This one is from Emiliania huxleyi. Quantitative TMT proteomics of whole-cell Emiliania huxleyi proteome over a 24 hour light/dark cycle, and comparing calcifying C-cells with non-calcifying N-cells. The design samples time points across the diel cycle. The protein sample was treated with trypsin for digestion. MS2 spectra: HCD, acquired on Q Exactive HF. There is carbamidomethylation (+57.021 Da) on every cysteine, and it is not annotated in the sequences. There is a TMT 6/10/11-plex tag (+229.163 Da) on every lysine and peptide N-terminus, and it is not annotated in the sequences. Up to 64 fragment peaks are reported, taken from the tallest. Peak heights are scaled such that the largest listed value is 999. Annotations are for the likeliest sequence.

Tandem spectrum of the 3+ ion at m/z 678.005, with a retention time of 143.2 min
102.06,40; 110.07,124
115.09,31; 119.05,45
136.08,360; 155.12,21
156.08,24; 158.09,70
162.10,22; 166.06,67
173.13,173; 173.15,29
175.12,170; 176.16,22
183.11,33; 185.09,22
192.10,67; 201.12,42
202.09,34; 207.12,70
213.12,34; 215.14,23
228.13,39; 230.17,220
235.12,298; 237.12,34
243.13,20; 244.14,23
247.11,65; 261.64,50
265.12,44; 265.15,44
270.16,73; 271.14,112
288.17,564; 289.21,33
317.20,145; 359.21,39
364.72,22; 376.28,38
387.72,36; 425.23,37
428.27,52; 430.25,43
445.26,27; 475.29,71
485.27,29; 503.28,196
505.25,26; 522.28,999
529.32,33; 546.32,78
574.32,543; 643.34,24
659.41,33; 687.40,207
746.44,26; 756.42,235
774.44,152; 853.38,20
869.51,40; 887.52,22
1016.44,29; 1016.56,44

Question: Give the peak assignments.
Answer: 175.12 = y1, 288.17 = y2, 425.23 = y3, 213.12 = y3^2, 522.28 = y4, 261.64 = y4^2, 853.38 = y7, 1016.44 = y8, 317.20 = b1, 503.28 = b2, 574.32 = b3, 687.40 = b4, 774.44 = b5, 887.52 = b6, 1016.56 = b7, 158.09 = y1-17, 270.16 = y2-18, 271.14 = y2-17, 136.08 = y2-17^2, 505.25 = y4-17, 485.27 = b2-18, 756.42 = b5-18, 869.51 = b6-18, 289.21 = a1, 475.29 = a2, 546.32 = a3, 659.41 = a4, 746.44 = a5, 173.13 = int. LS-28, 183.11 = int. LS-18, 201.12 = int. LS, 207.12 = int. PH-28, 215.14 = int. IE-28, 235.12 = int. PH, 237.12 = int. YT-28, 243.13 = int. IE, 247.11 = int. YT-18, 265.12 = int. YT, 102.06 = imm(E), 110.07 = imm(H), 230.17 = intact tag

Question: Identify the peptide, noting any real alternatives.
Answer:
1) SWALSIEYTDDPHP(ox)R	0.90

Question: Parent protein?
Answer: Multifunctional fusion protein (rbcS, Q4G3F3), residues 30 to 44.

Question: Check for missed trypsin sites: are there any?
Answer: Missed cleavages: none.

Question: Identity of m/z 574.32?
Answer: The peak at m/z 574.32 is the ion b3, which here means the first 3 residues (SWA), charge 1+.